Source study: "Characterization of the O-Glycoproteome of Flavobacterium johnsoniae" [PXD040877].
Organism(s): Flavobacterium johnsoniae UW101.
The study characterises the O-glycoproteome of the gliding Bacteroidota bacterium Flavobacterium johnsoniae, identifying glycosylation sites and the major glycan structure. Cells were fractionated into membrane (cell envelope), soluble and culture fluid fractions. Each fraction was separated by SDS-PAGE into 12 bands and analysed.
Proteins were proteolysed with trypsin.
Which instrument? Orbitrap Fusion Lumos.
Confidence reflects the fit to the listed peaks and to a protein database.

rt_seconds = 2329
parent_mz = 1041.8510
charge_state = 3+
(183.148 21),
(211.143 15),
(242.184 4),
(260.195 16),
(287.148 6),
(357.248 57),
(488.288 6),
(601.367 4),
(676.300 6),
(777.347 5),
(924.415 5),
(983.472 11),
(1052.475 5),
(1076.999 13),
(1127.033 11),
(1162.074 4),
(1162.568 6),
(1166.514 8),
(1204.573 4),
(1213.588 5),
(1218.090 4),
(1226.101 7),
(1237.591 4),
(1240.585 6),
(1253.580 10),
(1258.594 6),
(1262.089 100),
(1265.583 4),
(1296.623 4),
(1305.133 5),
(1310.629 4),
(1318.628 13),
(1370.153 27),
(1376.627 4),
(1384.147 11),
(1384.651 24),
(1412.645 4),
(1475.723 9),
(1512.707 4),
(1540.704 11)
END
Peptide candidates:
#1 FRENETFQNVFQPTREEVVGDLMPLK 0.99
Modified residues: none | Calculated mass: 3122.5495 Da | Share of listed intensity explained: 76% | Cleavages seen: 14 of 25 | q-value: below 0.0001 | Source protein: tRNA (guanine-N(7)-)-methyltransferase (trmB, A5FKA8) | Protein positions: 10-35 | Taxon: Flavobacterium johnsoniae | Measured neutral mass: 3122.531 Da | Order not shown by the fragments: F1-E5, P13-E17, V18-G20, L25-K26
Peak labels: 183.148 internal PL-CO; 211.143 internal PL; 242.184 y2-H2O; 260.195 y2; 287.148 b2-NH3; 357.248 y3; 488.288 y4; 601.367 y5; 676.300 b5; 777.347 b6; 924.415 b7; 1052.475 b8; 1076.999 b17++; 1166.514 b9; 1204.573 b20++; 1237.591 a10; 1253.580 b21-NH3++; 1262.089 b21++; 1265.583 b10; 1318.628 b22++; 1384.147 b23++; 1384.651 a11; 1412.645 b11; 1512.707 a12; 1540.704 b12